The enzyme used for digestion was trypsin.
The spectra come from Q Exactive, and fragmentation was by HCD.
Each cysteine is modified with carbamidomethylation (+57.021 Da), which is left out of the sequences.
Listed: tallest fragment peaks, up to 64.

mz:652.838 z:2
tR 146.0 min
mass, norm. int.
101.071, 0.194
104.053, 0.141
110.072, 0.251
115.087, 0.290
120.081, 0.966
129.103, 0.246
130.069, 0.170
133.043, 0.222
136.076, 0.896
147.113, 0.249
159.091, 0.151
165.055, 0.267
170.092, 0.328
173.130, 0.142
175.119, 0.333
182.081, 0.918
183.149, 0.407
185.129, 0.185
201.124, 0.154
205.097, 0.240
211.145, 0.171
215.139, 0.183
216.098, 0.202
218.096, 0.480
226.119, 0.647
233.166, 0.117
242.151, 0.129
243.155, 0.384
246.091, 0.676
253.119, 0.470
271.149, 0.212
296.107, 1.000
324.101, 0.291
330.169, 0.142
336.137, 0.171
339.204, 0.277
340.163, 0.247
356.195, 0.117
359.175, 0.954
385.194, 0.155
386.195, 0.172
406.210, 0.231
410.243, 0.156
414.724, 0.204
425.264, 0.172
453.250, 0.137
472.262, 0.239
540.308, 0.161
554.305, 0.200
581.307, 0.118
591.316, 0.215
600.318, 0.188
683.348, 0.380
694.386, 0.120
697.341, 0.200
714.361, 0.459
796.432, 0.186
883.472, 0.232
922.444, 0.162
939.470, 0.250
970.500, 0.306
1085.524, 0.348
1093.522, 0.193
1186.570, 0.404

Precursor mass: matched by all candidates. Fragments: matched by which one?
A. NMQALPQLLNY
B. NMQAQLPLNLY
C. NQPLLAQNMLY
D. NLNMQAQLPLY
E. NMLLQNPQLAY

E fits best. Matching b and y ions: 2 for A, 2 for B, 3 for C, 1 for D and 9 for E.

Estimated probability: 0.99
Matched peaks: Imm-Q 101.071, Imm-M 104.053, Imm-Y 136.076, y1 182.081, a2 218.096, b2 246.091, y2 253.119, int. PQL 339.204, int. QNP 340.163, int. LQN 356.195, b3 359.175, int. PQLA 410.243, b4 472.262, y5 591.316, b5 600.318, b6-NH3 697.341, b6 714.361, b8-NH3 922.444, b8 939.470